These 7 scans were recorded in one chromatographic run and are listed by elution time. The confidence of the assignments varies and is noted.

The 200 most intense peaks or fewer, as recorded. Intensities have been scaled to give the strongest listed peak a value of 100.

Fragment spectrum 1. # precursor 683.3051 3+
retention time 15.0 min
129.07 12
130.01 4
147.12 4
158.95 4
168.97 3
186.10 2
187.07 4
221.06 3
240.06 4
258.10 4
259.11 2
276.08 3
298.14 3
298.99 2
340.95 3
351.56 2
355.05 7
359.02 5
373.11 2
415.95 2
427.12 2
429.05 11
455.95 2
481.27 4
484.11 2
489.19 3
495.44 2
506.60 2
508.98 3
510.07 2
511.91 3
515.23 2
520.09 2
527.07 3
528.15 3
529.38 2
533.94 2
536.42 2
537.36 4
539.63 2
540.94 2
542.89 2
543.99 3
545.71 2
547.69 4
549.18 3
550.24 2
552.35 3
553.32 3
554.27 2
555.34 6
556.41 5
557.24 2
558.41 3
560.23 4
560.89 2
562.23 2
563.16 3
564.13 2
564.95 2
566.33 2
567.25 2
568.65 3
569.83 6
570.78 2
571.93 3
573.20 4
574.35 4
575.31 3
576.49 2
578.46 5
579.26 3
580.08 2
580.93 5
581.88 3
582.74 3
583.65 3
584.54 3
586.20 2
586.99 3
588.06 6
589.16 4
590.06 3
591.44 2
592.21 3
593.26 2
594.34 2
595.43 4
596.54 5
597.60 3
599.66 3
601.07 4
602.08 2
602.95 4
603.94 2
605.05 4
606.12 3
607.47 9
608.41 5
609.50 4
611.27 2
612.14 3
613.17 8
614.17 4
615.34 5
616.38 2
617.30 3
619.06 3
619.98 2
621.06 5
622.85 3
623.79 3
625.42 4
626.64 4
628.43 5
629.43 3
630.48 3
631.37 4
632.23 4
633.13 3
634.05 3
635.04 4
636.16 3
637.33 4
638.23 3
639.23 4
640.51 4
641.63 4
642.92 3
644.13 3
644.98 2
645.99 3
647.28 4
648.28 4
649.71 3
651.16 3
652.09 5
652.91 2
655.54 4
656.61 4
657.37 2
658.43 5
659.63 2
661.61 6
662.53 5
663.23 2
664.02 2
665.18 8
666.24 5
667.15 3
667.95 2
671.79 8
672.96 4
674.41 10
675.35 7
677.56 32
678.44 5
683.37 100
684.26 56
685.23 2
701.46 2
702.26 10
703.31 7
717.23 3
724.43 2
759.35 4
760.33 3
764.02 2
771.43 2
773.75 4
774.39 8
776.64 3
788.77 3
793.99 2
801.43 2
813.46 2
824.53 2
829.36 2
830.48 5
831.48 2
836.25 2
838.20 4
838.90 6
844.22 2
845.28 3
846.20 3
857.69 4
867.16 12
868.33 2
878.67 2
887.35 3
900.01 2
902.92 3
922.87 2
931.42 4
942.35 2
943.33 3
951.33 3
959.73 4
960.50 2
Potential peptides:
1. EGEGESDKAE[Carbamidomethyl]EKPAEEEK - long shot, 30%
2. EGEGESDKAEE[Carbamidomethyl]KPAEEEK - long shot, 15%
3. EGEGESD[Carbamidomethyl]KAEEKPAEEEK - long shot, 15%
4. none of these - toss-up, 40%
The doubt is over which residue is modified.
Fragment assignments under the best match:
| m/z | ion |
|---|---|
| 129.07 | y1-H2O |
| 147.12 | y1 |
| 187.07 | b2 |
| 276.08 | y2 |
| 373.11 | b4 |
| 665.18 | b12-H2O++ or b12-NH3++ |
| 677.56 | precursor-H2O+++ |
| 702.26 | y6 |
| 830.48 | y7 |
| 831.48 | y7 13C |
| 867.16 | y15++ |
| 931.42 | y16++ |

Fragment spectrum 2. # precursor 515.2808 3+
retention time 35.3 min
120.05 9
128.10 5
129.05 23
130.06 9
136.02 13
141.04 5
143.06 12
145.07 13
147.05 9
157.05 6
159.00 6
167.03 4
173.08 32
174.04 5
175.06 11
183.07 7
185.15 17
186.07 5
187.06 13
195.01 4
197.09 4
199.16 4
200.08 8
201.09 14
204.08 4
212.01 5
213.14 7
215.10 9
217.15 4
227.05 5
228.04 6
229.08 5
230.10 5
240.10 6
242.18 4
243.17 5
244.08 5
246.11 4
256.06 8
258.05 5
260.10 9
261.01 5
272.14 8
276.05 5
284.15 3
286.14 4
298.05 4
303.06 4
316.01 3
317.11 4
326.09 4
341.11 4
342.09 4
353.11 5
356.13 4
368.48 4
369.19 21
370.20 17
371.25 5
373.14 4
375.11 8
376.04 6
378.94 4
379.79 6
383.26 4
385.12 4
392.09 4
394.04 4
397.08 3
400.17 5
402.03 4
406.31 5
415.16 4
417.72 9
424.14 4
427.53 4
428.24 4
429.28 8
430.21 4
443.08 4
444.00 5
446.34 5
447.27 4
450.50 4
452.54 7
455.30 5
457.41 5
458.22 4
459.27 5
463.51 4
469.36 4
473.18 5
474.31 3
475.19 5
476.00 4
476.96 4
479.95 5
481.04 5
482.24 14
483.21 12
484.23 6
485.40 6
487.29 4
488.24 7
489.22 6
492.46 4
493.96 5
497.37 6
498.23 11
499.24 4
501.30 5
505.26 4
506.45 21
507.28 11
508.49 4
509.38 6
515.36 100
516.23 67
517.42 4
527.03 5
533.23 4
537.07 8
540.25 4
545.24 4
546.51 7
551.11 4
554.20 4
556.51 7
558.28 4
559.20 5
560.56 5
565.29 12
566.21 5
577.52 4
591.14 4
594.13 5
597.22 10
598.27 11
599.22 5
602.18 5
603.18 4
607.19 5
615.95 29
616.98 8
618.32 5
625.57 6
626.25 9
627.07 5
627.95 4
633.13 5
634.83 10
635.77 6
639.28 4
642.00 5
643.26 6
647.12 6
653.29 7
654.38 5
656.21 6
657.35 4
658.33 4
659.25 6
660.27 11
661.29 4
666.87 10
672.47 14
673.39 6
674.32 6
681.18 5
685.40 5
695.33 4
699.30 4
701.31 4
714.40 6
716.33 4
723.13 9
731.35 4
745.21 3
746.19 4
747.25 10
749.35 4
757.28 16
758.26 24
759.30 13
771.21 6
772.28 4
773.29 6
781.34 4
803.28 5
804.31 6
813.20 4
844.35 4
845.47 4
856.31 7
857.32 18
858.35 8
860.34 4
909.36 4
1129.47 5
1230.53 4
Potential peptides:
1. VTITGYQQH[Carbamidomethyl]AQLK - very likely, 90%
Monoisotopic mass: 1542.8154 Da | Order not fixed by the main ion series: V1-T2, G5-Y6, A10-Q11
Fragment assignments:
| m/z | ion |
|---|---|
| 129.05 | y1-H2O |
| 136.02 | Y immonium |
| 147.05 | y1 |
| 173.08 | a2 |
| 201.09 | b2 |
| 260.10 | y2 |
| 415.16 | b4 |
| 459.27 | y4 |
| 565.29 | y9++ |
| 615.95 | y10++ |
| 653.29 | y5 |
| 672.47 | y11++ |
| 781.34 | y6 |
| 909.36 | y7 |
| 1129.47 | y9 |
| 1230.53 | y10 |

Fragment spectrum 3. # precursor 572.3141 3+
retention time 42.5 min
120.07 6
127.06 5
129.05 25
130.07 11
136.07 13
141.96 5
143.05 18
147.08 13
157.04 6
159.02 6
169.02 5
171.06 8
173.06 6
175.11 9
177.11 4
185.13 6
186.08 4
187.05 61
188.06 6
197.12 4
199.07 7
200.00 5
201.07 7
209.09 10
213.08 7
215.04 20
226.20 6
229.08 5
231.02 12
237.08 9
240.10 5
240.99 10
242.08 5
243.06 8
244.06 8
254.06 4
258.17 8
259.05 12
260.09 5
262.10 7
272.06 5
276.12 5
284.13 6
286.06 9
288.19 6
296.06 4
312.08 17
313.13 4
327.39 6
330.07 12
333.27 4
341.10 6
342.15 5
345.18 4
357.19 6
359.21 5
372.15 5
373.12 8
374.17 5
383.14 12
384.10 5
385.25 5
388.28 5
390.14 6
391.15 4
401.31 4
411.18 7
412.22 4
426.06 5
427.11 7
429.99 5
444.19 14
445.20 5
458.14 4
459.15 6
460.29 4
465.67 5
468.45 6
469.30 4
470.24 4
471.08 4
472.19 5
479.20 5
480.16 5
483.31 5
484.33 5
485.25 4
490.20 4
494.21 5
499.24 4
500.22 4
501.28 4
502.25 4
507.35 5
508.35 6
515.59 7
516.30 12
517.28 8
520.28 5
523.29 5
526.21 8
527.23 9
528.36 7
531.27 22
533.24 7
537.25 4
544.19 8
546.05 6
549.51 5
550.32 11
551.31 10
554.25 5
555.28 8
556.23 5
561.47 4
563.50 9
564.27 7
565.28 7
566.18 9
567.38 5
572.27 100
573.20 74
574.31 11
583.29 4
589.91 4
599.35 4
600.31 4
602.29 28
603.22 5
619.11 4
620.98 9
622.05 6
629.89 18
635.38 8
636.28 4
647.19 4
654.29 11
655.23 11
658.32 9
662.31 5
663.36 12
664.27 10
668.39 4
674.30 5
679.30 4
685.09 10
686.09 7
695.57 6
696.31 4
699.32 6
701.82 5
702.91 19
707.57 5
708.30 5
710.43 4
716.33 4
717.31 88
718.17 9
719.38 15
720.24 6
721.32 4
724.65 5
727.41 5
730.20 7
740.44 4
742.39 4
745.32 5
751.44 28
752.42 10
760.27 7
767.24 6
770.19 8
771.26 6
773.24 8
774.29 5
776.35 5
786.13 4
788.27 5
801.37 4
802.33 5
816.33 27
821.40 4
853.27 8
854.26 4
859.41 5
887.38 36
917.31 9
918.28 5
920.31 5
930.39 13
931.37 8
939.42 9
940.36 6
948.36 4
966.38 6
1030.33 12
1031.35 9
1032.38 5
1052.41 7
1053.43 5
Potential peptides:
1. HVNQALID[Carbamidomethyl]LHAVAEK - very likely, 90%
Monoisotopic mass: 1713.9162 Da | Order not fixed by the main ion series: H1-V2, N3-Q4, D8-L9, H10-V12
Fragment assignments:
| m/z | ion |
|---|---|
| 147.08 | y1 |
| 209.09 | a2 |
| 237.08 | b2 |
| 258.17 | y2-H2O |
| 259.05 | y2-NH3 or y5++ |
| 276.12 | y2 |
| 479.20 | b4 |
| 531.27 | b9++ |
| 533.24 | b5-NH3 |
| 550.32 | b5 |
| 635.38 | b11++ or a6 |
| 654.29 | y6 |
| 663.36 | b6 |
| 685.09 | b12++ |
| 939.42 | y8 |
| 940.36 | y8 13C |

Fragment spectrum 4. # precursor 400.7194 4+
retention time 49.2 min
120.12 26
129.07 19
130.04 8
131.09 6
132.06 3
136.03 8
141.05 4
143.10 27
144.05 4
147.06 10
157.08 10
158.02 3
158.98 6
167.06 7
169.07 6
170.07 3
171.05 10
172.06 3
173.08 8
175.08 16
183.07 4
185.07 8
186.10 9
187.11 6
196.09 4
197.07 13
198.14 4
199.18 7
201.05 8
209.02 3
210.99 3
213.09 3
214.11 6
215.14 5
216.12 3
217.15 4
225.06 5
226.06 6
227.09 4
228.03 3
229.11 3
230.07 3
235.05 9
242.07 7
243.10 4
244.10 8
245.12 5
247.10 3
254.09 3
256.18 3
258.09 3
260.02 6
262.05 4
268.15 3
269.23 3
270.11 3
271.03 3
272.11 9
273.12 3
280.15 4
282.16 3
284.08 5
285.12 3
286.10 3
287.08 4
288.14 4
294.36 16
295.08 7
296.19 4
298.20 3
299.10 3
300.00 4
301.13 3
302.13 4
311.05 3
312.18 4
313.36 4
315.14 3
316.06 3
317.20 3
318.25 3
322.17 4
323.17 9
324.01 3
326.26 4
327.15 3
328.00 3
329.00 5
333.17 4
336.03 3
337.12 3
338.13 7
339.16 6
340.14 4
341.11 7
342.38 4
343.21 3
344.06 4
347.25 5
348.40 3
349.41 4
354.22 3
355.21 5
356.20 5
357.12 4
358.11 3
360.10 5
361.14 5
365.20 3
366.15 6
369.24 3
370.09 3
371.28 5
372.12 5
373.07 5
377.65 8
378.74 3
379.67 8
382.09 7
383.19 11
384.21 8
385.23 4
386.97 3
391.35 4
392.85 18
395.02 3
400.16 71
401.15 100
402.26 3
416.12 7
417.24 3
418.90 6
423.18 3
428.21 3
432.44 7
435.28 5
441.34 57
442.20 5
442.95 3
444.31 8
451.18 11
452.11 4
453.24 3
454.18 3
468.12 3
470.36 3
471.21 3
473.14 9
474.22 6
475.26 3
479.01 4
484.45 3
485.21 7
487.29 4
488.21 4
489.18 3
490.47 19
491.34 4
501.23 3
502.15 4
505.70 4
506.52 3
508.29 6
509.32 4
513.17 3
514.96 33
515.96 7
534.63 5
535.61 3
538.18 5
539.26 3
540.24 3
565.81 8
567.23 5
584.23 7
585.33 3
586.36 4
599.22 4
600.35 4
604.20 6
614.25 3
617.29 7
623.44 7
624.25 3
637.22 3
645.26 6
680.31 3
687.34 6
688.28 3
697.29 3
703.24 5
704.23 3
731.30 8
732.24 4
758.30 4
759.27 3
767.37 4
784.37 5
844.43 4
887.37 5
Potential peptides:
1. IQLDDKELH[Carbamidomethyl]IYR - likely, 75%
2. none of these - long shot, 25%
Fragment assignments:
| m/z | ion |
|---|---|
| 136.03 | Y immonium |
| 175.08 | y1 |
| 214.11 | a2 |
| 242.07 | b2 |
| 338.13 | y2 |
| 355.21 | b3 |
| 444.31 | y6++ |
| 451.18 | y3 |
| 452.11 | y3 13C |
| 508.29 | y7++ |
| 565.81 | y8++ |
| 645.26 | y4 |

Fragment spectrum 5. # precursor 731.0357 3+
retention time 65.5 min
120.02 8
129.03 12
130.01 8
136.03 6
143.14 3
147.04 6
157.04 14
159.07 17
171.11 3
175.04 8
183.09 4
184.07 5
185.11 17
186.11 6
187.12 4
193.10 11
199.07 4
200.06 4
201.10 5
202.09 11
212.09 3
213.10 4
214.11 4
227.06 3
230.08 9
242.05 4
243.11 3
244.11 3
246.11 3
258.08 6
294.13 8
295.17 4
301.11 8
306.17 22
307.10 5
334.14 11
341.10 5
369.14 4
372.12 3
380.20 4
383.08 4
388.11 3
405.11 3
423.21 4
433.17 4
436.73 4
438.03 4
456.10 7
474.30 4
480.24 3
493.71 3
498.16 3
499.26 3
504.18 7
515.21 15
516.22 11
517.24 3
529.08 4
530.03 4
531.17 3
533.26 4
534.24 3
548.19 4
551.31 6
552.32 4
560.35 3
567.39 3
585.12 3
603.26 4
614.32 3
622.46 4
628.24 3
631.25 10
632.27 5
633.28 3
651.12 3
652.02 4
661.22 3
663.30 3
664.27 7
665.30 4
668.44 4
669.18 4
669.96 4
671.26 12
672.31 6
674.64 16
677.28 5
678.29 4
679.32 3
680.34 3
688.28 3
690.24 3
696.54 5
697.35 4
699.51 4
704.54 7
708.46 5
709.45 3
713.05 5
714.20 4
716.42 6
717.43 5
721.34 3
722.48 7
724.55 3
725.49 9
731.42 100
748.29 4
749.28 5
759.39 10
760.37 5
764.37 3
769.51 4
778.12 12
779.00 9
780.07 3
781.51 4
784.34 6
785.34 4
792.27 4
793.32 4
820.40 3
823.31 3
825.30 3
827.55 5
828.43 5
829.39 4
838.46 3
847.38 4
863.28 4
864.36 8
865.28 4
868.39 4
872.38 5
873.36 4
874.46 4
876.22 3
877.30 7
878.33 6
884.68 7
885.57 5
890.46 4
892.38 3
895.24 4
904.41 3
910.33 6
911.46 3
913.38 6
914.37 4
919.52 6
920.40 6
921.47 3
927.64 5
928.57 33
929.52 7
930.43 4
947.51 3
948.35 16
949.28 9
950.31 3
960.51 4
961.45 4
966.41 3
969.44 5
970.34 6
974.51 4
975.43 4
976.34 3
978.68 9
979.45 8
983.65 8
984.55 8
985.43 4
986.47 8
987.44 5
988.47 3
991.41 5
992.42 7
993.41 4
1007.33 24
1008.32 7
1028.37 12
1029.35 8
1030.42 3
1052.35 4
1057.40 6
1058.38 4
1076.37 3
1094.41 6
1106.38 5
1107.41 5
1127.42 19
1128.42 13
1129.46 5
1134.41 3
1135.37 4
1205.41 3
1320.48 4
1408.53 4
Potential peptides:
1. RYELE[Carbamidomethyl]EAWANLKDQAAAR - long shot, 35%
2. RYE[Carbamidomethyl]LEEAWANLKDQAAAR - long shot, 25%
3. [Carbamidomethyl]-RYELEEAWANLKDQAAAR - long shot, 15%
4. none of these - long shot, 25%
The doubt is over which residue is modified.
Fragment assignments under the best match:
| m/z | ion |
|---|---|
| 129.03 | a1 |
| 136.03 | Y immonium |
| 157.04 | y1-H2O |
| 159.07 | W immonium |
| 175.04 | y1 |
| 246.11 | y2 |
| 388.11 | y4 |
| 493.71 | y9++ |
| 603.26 | b9++ |
| 622.46 | y11++ |
| 631.25 | y6 |
| 632.27 | y6 13C |
| 722.48 | y13++ |
| 748.29 | b5 |
| 759.39 | y7 |
| 760.37 | y7 13C |
| 838.46 | b13++ |
| 872.38 | y8 |
| 877.30 | b6 |
| 948.35 | b7 |
| 949.28 | b7 13C |
| 986.47 | y9 |
| 987.44 | y9 13C |
| 1057.40 | y10 |
| 1058.38 | y10 13C |
| 1134.41 | b8 |
| 1205.41 | b9 |

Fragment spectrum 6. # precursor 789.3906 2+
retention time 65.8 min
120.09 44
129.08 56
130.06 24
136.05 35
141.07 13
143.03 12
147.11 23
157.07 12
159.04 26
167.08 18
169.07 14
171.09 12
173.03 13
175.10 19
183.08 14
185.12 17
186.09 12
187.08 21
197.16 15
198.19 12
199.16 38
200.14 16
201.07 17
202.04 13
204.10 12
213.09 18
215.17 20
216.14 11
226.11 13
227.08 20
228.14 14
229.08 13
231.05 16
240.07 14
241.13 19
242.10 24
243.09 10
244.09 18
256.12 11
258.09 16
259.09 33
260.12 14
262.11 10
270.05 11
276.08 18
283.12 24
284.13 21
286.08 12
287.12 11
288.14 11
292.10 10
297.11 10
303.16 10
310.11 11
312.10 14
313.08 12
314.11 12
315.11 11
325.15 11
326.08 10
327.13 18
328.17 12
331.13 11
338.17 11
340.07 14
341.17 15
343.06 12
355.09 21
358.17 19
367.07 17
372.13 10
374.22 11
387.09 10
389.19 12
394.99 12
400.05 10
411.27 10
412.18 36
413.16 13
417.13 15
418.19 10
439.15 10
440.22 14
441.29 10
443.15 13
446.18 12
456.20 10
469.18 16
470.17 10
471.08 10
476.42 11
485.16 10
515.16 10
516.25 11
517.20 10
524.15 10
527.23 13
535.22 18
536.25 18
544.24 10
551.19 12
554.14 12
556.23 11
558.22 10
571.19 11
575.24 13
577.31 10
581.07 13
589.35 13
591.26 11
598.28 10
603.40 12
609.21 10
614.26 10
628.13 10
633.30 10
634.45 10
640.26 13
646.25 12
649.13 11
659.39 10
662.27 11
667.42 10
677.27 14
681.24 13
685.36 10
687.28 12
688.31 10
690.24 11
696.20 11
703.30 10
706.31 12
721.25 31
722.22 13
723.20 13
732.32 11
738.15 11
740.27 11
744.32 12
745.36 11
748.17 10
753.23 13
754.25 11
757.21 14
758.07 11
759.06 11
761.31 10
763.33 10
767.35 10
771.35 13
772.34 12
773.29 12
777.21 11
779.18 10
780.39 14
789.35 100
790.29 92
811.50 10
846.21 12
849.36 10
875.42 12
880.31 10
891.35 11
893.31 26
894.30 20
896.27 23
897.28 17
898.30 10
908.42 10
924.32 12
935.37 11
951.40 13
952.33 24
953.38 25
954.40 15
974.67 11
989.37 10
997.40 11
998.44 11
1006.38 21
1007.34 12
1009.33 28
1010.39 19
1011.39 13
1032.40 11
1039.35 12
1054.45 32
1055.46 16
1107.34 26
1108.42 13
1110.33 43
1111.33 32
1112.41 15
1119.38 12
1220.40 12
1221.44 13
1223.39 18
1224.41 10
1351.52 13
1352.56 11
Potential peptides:
1. EEVLTLD[Carbamidomethyl]PTNFDK - toss-up, 40%
2. none of these - toss-up, 60%
Fragment assignments:
| m/z | ion |
|---|---|
| 120.09 | F immonium |
| 129.08 | y1-H2O |
| 147.11 | y1 |
| 231.05 | a2 |
| 259.09 | b2 |
| 262.11 | y2 |
| 340.07 | b3-H2O |
| 358.17 | b3 |
| 443.15 | a4 |
| 544.24 | a5 |
| 554.14 | b5-H2O or y9++ |
| 685.36 | b6 |
| 721.25 | y6 |
| 722.22 | y6 13C |
| 780.39 | precursor-H2O++ |
| 893.31 | y7 |
| 1006.38 | y8 |
| 1007.34 | y8 13C |
| 1107.34 | y9 |
| 1108.42 | y9 13C |
| 1220.40 | y10 |

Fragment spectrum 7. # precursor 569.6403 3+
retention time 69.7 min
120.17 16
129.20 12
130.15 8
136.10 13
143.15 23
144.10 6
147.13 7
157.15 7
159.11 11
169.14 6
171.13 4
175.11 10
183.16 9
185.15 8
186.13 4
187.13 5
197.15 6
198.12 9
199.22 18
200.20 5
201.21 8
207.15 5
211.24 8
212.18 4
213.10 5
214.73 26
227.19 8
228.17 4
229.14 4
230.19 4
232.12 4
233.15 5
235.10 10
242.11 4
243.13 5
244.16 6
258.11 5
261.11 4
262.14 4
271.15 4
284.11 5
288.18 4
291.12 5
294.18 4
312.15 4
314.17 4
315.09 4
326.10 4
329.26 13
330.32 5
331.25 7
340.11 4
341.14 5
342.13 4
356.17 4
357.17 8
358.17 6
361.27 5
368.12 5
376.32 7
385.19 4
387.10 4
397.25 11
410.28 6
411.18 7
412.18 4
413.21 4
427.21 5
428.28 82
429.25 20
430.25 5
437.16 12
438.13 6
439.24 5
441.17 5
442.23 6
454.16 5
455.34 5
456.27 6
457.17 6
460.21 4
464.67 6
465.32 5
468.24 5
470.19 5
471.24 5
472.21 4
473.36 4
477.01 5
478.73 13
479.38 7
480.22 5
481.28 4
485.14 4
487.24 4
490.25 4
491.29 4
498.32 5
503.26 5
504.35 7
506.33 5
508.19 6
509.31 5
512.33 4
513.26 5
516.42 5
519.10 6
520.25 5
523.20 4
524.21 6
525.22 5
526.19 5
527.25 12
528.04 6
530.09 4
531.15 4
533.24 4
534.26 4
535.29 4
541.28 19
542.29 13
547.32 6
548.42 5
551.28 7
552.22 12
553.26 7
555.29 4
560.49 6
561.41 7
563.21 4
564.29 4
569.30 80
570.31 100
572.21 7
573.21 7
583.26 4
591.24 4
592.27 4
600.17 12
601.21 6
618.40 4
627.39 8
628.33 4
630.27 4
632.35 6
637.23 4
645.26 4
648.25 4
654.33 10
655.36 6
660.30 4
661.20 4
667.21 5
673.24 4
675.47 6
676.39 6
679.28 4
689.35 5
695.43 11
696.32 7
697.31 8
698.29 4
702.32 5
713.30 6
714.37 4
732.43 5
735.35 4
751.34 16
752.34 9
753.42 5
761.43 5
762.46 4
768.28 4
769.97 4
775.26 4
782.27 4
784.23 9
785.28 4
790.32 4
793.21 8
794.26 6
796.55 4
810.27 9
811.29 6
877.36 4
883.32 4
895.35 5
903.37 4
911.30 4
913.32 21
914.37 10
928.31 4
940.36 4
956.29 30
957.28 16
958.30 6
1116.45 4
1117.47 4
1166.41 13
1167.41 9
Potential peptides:
1. [Carbamidomethyl]-IWPHSDYPLIPVGR - likely, 65%
2. none of these - long shot, 35%
Fragment assignments:
| m/z | ion |
|---|---|
| 136.10 | Y immonium |
| 159.11 | W immonium |
| 175.11 | y1 |
| 214.73 | y4++ |
| 232.12 | y2 |
| 357.17 | b2 |
| 397.25 | b6++ |
| 428.28 | y4 |
| 429.25 | y4 13C |
| 454.16 | b3 |
| 478.73 | b7++ |
| 527.25 | b8++ |
| 541.28 | y5 |
| 573.21 | b4-H2O |
| 591.24 | b4 |
| 627.39 | y11++ |
| 654.33 | y6 |
| 751.34 | y7 |
| 752.34 | y7 13C |
| 793.21 | b6 |
| 956.29 | b7 |
| 957.28 | b7 13C |
| 1116.45 | y10 |
| 1117.47 | y10 13C |
| 1166.41 | b9 |
| 1167.41 | b9 13C |

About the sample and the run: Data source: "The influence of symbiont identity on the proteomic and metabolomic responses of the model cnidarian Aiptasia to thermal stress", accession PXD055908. The sample is from Exaiptasia diaphana. Conditions of this sample: material: host tissue fraction (symbionts removed). Protease: trypsin. Recorded with HCD fragmentation (instrument: Orbitrap Fusion Lumos). Fragment m/z values are accurate only to about 0.5.